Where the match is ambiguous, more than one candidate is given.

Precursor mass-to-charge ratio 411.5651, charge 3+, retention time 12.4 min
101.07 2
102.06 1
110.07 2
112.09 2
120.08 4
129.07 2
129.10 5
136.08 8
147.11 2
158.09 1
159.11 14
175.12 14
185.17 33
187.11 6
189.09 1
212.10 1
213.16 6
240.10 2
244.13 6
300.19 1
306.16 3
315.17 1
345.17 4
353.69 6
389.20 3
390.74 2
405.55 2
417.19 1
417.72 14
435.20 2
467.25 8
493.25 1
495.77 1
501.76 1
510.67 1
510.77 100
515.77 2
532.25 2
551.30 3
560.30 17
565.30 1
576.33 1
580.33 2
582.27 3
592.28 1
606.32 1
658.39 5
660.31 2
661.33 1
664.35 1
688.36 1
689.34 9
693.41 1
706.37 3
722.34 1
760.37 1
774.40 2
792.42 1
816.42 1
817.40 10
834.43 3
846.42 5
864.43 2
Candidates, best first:
1. LVSVGAPYRDR (0.99)
PTMs: none; Theoretical neutral mass: 1231.6673 Da; Intensity explained: 81%; Backbone bonds with an ion: 7 of 10; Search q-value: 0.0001; Protein: Flagellar protein YcgR (DEACI_0252, A0A8S0X712); Position in protein: 37-47; Species: Acididesulfobacillus acetoxydans; Precursor neutral mass: 1231.673 Da; Residues whose order the peaks leave open: P7-D10
Peak assignments: 101.07 is internal GA-CO; 112.09 is R-NH3 immonium; 129.07 is internal GA; 136.08 is Y immonium; 158.09 is y1-NH3; 159.11 is internal VS-CO; 175.12 is y1; 185.17 is a2; 187.11 is internal VS; 213.16 is b2; 244.13 is internal SVG; 300.19 is b3; 315.17 is internal SVGA; 345.17 is y5-NH3(2+); 353.69 is y5(2+); 389.20 is y6(2+); 417.72 is y7(2+); 467.25 is y8(2+); 501.76 is y9-H2O(2+); 510.77 is y9(2+); 532.25 is internal PYRD; 551.30 is y10-H2O(2+); 560.30 is y10(2+); 592.28 is y4-NH3; 688.36 is y5-H2O; 689.34 is y5-NH3; 706.37 is y5; 760.37 is y6-NH3; 817.40 is y7-NH3; 834.43 is y7

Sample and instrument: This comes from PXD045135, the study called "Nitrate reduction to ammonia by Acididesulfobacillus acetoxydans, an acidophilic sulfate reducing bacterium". The sample analysed here came from Acididesulfobacillus acetoxydans. Sample conditions: strain: DSM 29876; material: cells; medium: anoxic basal medium with glycerol and yeast extract; time: mid-exponential phase; treatment: nitrate as electron acceptor (20 mM nitrate). Proteins were subjected to digestion with trypsin. Mass spectrometer: Orbitrap Exploris 480. Fragmentation method: HCD.